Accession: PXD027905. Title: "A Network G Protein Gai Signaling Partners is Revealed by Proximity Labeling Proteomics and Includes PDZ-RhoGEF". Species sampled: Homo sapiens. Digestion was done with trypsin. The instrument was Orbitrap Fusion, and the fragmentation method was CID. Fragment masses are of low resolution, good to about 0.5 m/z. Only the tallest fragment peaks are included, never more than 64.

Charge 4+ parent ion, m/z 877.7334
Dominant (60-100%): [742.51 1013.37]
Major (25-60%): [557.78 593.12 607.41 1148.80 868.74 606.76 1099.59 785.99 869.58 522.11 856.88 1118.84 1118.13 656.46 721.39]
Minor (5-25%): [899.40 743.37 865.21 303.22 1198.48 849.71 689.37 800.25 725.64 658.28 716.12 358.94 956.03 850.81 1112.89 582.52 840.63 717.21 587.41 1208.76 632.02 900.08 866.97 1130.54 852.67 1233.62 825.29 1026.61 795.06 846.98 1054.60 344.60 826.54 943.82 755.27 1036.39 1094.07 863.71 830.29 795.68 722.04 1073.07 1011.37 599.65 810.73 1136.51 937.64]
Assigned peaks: y2 (303.22); y5 (658.28); y7 (868.74); y10^2 (742.51); y12^2 (856.88); y17^2 (1148.80); y18^2 (1198.48); y19^2 (1233.62); b1 (587.41); b2^2 (358.94); b5^2 (522.11); b6^2 (557.78); b7^2 (606.76); b8^2 (656.46); b11^2 (849.71); b13^2 (956.03); b14^2 (1013.37); b15^3 (795.06); b12^2 or y21^3 (899.40)
Possible peptides:
- [TMT6plex]-K[TMT6plex]EPTQAVVEEQVLDK[TMT6plex]EEPLPEEQR (confidence 0.99)
Modifications: a TMT 6/10/11-plex tag on the N-terminus, a TMT 6/10/11-plex tag on K1 and a TMT 6/10/11-plex tag on K15; Elemental formula: C145[13C]12H258N35[15N]3O51; Error: -0.9 ppm; Intensity explained: 46%; Cleavages seen: 14 of 23; Protein: Band 4.1-like protein 2 (EPB41L2, O43491); Position in protein: 100-123; Neutral mass: 3506.904 Da; Order not shown by the fragments: P3-Q5, E9-Q11, P18-L19, P20-E22, Q23-R24